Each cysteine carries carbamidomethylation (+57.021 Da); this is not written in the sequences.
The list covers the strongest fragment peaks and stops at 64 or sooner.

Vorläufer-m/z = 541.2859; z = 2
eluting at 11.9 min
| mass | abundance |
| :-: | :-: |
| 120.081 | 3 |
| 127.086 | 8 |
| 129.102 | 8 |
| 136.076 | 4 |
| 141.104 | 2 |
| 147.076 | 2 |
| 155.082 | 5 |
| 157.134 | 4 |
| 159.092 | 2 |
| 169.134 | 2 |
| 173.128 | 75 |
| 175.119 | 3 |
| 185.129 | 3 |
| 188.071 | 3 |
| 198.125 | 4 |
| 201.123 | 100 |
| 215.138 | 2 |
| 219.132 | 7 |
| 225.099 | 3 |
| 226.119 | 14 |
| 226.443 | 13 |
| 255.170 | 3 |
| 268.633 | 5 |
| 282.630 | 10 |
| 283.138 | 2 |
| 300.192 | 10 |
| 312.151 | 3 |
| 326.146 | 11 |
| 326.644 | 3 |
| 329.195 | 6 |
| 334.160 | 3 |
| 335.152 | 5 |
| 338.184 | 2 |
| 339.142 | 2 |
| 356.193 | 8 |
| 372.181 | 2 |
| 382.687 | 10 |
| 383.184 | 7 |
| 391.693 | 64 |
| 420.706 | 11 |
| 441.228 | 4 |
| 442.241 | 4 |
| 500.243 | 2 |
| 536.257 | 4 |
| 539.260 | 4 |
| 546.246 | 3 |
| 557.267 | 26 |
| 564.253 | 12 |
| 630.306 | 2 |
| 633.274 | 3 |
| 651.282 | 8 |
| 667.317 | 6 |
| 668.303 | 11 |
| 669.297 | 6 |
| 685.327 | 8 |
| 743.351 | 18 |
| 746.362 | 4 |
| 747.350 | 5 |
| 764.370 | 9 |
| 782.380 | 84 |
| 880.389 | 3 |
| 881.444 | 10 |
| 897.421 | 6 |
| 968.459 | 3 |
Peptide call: SIVPQGGSHSL, probability 99%
Mods: none | Precursor mass error: +0.8 ppm | Matched intensity: 70% | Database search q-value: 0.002 | Protein: Basement membrane-specific heparan sulfate proteoglycan core protein (HSPG2, P98160) | Location: 1686-1696 | Protein's organism: Homo sapiens | Termini: one end was not made by the enzyme | Residues the ladder does not order: S1-I2, G7-S8, S10-L11
Peak assignments: 173.13 -> a2 | 198.13 -> internal PQ-CO | 201.12 -> b2 | 219.13 -> y2 | 225.10 -> internal SH | 226.12 -> internal PQ | 283.14 -> internal PQG | 300.19 -> b3 | 334.16 -> y7-H2O++ | 338.18 -> y3-H2O | 339.14 -> internal GGSH | 356.19 -> y3 | 382.69 -> y8-H2O++ | 391.69 -> y8++ | 441.23 -> y9++ | 500.24 -> y5 | 539.26 -> y6-H2O | 557.27 -> y6 | 564.25 -> internal PQGGSH | 667.32 -> y7-H2O | 668.30 -> y7-NH3 | 685.33 -> y7 | 764.37 -> y8-H2O | 782.38 -> y8 | 881.44 -> y9

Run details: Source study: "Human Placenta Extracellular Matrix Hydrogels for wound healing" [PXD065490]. The origin of the sample is Homo sapiens. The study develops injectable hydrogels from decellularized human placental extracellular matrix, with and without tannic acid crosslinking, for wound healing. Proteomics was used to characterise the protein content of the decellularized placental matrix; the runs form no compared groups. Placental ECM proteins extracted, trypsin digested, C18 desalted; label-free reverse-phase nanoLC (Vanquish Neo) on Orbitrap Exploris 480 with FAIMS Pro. Experimental condition: material: decellularized placental extracellular matrix. Proteins were proteolysed with trypsin. Source instrument: Orbitrap Exploris 480.